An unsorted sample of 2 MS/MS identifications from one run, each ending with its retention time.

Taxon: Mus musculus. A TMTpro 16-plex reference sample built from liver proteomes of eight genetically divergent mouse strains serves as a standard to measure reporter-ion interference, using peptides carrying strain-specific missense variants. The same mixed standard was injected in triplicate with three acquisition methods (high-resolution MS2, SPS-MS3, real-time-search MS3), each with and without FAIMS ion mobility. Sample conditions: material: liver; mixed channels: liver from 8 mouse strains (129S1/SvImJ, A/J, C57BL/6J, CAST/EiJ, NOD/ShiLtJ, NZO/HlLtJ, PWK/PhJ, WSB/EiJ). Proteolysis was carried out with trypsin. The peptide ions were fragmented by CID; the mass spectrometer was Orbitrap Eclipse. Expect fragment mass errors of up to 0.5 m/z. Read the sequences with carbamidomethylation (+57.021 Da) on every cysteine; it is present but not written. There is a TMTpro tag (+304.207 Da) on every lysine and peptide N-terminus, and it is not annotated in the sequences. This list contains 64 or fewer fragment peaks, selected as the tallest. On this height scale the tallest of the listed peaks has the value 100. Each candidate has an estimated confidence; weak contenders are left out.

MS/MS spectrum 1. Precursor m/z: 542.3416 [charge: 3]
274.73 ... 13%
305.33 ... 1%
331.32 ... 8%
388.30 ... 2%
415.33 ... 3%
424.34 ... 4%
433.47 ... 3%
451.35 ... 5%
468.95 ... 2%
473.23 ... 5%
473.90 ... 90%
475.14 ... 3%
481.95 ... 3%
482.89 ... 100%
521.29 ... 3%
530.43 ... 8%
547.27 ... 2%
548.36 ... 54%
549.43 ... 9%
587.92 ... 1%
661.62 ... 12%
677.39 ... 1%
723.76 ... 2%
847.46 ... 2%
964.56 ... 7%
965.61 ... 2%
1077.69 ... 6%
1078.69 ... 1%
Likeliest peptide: GTTITSVLPK, 0.99
Peak annotations:
274.73 ... 13% y2²⁺
305.33 ... 1% none
331.32 ... 8% y3²⁺
388.30 ... 2% none
415.33 ... 3% y5-H2O²⁺
424.34 ... 4% none
433.47 ... 3% b6²⁺
451.35 ... 5% y1
468.95 ... 2% none
473.23 ... 5% none
473.90 ... 90% b7-H2O²⁺
475.14 ... 3% none
481.95 ... 3% none
482.89 ... 100% b7²⁺
521.29 ... 3% none
530.43 ... 8% b8-H2O²⁺ or y2-H2O
547.27 ... 2% none
548.36 ... 54% y2
549.43 ... 9% y2 M+1
587.92 ... 1% none
661.62 ... 12% y3
677.39 ... 1% b4
723.76 ... 2% none
847.46 ... 2% none
964.56 ... 7% b7
965.61 ... 2% b7 M+1
1077.69 ... 6% b8
1078.69 ... 1% b8 M+1
tR = 83.9 min

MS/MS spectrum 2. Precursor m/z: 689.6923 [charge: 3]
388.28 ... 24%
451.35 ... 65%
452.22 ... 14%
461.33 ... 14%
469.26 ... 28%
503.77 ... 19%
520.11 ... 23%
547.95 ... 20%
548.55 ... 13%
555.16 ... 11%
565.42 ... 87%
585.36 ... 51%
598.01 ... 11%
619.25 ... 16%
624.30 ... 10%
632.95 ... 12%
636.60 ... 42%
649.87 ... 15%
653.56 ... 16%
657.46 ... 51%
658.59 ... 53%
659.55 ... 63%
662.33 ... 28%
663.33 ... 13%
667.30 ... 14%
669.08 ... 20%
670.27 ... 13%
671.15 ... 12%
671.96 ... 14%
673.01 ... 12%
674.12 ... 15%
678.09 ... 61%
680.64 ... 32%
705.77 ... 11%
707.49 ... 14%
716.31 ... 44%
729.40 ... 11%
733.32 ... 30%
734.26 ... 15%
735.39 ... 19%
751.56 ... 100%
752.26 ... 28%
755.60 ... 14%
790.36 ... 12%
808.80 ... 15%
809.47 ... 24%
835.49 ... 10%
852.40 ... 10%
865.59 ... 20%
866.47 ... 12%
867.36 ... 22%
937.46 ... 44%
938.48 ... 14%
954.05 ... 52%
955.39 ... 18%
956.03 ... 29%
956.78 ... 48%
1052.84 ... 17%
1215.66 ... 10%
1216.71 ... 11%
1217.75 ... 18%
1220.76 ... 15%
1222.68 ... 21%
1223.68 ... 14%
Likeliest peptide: TGQAAGFS[+27.9949]YTDANK, 0.90
Peak annotations:
388.28 ... 24% none
451.35 ... 65% y1
452.22 ... 14% y1 M+1
461.33 ... 14% none
469.26 ... 28% b7²⁺
503.77 ... 19% none
520.11 ... 23% none
547.95 ... 20% none
548.55 ... 13% none
555.16 ... 11% none
565.42 ... 87% y2
585.36 ... 51% none
598.01 ... 11% none
619.25 ... 16% none
624.30 ... 10% none
632.95 ... 12% none
636.60 ... 42% y3
649.87 ... 15% none
653.56 ... 16% none
657.46 ... 51% none
658.59 ... 53% none
659.55 ... 63% none
662.33 ... 28% b4
663.33 ... 13% b4 M+1
667.30 ... 14% none
669.08 ... 20% none
670.27 ... 13% none
671.15 ... 12% none
671.96 ... 14% none
673.01 ... 12% none
674.12 ... 15% none
678.09 ... 61% none
680.64 ... 32% none
705.77 ... 11% none
707.49 ... 14% b11-H2O²⁺
716.31 ... 44% b11²⁺
729.40 ... 11% none
733.32 ... 30% b5
734.26 ... 15% b5 M+1
735.39 ... 19% none
751.56 ... 100% y4
752.26 ... 28% b12²⁺
755.60 ... 14% none
790.36 ... 12% b6
808.80 ... 15% none
809.47 ... 24% none
835.49 ... 10% y5-NH3
852.40 ... 10% y5
865.59 ... 20% none
866.47 ... 12% none
867.36 ... 22% none
937.46 ... 44% b7
938.48 ... 14% b7 M+1
954.05 ... 52% none
955.39 ... 18% none
956.03 ... 29% none
956.78 ... 48% none
1052.84 ... 17% none
1215.66 ... 10% b9
1216.71 ... 11% none
1217.75 ... 18% none
1220.76 ... 15% none
1222.68 ... 21% none
1223.68 ... 14% none
tR = 53.3 min